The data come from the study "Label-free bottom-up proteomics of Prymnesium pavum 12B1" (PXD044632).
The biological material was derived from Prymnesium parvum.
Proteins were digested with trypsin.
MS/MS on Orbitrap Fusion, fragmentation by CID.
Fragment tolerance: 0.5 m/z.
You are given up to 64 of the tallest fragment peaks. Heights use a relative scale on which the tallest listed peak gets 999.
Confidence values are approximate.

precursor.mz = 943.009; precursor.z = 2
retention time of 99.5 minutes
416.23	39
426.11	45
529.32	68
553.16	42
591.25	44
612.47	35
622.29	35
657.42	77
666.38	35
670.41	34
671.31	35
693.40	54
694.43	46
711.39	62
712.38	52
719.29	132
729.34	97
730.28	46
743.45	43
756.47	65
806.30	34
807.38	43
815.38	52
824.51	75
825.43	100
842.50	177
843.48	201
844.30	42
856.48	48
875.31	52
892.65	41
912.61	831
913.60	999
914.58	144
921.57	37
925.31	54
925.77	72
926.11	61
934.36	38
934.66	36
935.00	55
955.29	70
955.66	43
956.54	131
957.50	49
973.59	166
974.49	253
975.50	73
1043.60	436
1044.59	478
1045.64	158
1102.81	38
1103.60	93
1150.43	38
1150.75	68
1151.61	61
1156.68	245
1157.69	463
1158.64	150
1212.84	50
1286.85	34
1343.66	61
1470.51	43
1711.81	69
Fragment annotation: 416.23 -> y3 +QLR; 529.32 -> y4 +L; 815.38 -> y7 +NTA; 912.61 -> y8 +P; 1043.60 -> y9 +M; 1156.68 -> y10 +L; 729.34 -> b8; 842.50 -> b9 +L; 973.59 -> b10 +M; 612.47 -> b7-H2O; 711.39 -> b8-H2O; 824.51 -> b9-H2O; 825.43 -> b9-NH3; 955.66 -> b10-H2O; 956.54 -> b10-NH3; 730.28 -> b8 13C; 957.50 -> b10-NH3 13C
Matches:
- VADVSASVLMPNTALQLR (0.90)
Modified residues: none
Chemical formula: C81H141N23O26S
Intensity explained: 35%
Cleavages seen: 6 of 17
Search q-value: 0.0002